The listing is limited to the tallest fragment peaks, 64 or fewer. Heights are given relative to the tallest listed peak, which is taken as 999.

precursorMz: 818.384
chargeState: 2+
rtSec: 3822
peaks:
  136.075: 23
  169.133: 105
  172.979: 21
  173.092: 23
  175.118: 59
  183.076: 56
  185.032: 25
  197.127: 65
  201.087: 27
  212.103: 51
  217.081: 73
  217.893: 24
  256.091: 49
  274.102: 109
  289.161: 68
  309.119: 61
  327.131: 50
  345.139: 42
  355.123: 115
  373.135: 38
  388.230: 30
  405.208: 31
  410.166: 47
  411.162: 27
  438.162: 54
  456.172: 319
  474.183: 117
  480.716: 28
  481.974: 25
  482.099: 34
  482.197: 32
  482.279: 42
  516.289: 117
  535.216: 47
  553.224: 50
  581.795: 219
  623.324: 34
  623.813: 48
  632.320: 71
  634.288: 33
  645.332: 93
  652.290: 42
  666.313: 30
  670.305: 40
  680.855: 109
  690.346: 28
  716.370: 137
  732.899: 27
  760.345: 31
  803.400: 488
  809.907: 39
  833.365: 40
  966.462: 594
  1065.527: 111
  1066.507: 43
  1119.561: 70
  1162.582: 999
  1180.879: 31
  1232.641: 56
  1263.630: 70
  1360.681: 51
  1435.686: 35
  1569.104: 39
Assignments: 175.118 -> y(1) +R | 289.161 -> y(2) +N | 388.230 -> y(3) +V | 516.289 -> y(4) +Q | 645.332 -> y(5) +E | 716.370 -> y(6) +A | 803.400 -> y(7) +S | 966.462 -> y(8) +Y | 1065.527 -> y(9) +V | 1162.582 -> y(10) +P | 581.795 -> y(10)²⁺ | 1263.630 -> y(11) +T | 632.320 -> y(11)²⁺ | 1435.686 -> y(13) +GD | 201.087 -> b(2) +EA | 373.135 -> b(4) +GD | 474.183 -> b(5) +T | 670.305 -> b(7) +PV | 833.365 -> b(8) +Y | 183.076 -> b(2)-H2O | 355.123 -> b(4)-H2O | 456.172 -> b(5)-H2O | 553.224 -> b(6)-H2O | 652.290 -> b(7)-H2O | 173.092 -> a(2) | 345.139 -> a(4) | 169.133 -> internal PV-CO | 197.127 -> internal PV | 217.081 -> internal DT | 256.091 -> internal GDT-H2O | 274.102 -> internal GDT | 136.075 -> Y immonium
Ranking:
1) EAGDTPVYSAEQVNR (confidence 99%)
Mods: none | Chemical formula: C68H106N20O27 | Calculated mass: 1634.7536 Da | Intensity explained: 78% | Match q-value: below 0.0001 | Protein's organism: Enterocloster citroniae | Residues whose order the peaks leave open: E1-A2, G3-D4

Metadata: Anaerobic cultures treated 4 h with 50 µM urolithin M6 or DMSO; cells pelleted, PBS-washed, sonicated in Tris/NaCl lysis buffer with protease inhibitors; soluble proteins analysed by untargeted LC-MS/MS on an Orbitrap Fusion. Digestion was done with trypsin. Acquired on Orbitrap Fusion.